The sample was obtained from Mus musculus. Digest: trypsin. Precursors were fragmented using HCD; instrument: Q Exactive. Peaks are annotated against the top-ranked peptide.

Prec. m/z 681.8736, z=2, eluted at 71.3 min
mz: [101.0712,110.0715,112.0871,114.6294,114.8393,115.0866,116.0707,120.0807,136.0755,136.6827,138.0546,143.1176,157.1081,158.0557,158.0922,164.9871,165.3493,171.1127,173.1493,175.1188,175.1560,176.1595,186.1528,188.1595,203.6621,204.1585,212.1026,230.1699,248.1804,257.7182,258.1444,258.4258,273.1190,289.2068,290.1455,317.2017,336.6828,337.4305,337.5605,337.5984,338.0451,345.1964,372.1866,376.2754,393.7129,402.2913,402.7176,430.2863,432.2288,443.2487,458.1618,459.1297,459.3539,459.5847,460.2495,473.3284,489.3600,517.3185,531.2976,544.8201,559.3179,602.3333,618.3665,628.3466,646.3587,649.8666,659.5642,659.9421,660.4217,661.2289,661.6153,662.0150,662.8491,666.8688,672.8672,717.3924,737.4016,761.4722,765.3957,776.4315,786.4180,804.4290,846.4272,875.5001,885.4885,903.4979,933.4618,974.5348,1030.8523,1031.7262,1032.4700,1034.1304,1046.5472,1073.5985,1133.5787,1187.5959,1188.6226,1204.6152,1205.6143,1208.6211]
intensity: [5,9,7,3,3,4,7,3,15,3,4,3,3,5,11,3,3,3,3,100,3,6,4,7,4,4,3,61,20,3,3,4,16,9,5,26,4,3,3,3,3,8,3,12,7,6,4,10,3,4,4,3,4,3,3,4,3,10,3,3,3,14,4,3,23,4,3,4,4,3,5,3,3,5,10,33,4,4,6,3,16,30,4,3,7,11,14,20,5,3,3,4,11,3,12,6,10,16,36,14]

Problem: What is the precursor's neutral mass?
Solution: Neutral mass = 2 × (m/z − 1.00728) = 1361.733 Da.

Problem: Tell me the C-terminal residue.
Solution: Arginine, symbol R.

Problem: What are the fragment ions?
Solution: 175.1188 is y1 +R, 290.1455 is y2 +D, 460.2495 is y4 +AV, 559.3179 is y5 +V, 846.4272 is y8 +EAS, 933.4618 is y9 +S, 1046.5472 is y10 +L, 317.2017 is b1 +[+229.1629]-S, 430.2863 is b2 +L, 517.3185 is b3 +S, 646.3587 is b4 +E, 717.3924 is b5 +A, 804.4290 is b6 +S, 903.4979 is b7 +V, 974.5348 is b8 +A, 1073.5985 is b9 +V, 1188.6226 is b10 +D, 157.1081 is y1-H2O, 158.0922 is y1-NH3, 273.1190 is y2-NH3, 372.1866 is y3-NH3, 628.3466 is b4-H2O, 786.4180 is b6-H2O, 885.4885 is b7-H2O, 289.2068 is a1, 402.2913 is a2, 618.3665 is a4, 776.4315 is a6, 875.5001 is a7, 672.8672 is precursor-H2O²⁺, 143.1176 is internal VA-CO, 171.1127 is internal VA, 258.1444 is internal ASV, 112.0871 is imm(R-NH3), 230.1699 is intact tag

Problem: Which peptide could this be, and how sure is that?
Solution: [+229.1629]-SLSEASVAVDR
Chance of being right: 0.99

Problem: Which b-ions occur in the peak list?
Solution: b1, b2, b3, b4, b5, b6, b7, b8, b9 and b10.